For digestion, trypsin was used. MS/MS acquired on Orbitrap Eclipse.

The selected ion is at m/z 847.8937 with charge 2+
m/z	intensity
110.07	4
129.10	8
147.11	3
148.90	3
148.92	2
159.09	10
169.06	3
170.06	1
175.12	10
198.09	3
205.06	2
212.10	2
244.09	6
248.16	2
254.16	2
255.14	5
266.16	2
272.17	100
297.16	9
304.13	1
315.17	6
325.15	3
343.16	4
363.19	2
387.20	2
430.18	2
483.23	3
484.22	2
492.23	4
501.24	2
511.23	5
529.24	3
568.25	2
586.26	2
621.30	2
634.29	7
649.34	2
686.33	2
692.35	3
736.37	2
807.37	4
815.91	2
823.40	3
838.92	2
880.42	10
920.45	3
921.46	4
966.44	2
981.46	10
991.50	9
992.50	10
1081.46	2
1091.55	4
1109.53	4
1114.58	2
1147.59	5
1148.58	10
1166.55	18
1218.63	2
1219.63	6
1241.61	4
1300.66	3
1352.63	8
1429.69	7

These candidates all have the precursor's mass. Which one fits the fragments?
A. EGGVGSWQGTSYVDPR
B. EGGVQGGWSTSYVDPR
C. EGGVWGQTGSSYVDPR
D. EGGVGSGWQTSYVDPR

Result: C, EGGVWGQTGSSYVDPR. Matched b and y ions per candidate: 8 for A, 8 for B, 15 for C and 8 for D.

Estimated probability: 0.99
Labelled peaks: {"y1": 175.12, "y2": 272.17, "y3": 387.20, "y5": 649.34, "y6": 736.37, "y7": 823.40, "y8": 880.42, "y9": 981.46, "y10": 1109.53, "y11": 1166.55, "y12": 1352.63, "b3": 244.09, "b4": 343.16, "b5": 529.24, "b6": 586.26, "y2-H2O": 254.16, "y2-NH3": 255.14, "b2-H2O": 169.06, "b4-H2O": 325.15, "b5-H2O": 511.23, "b6-H2O": 568.25, "a4": 315.17, "W immonium": 159.09}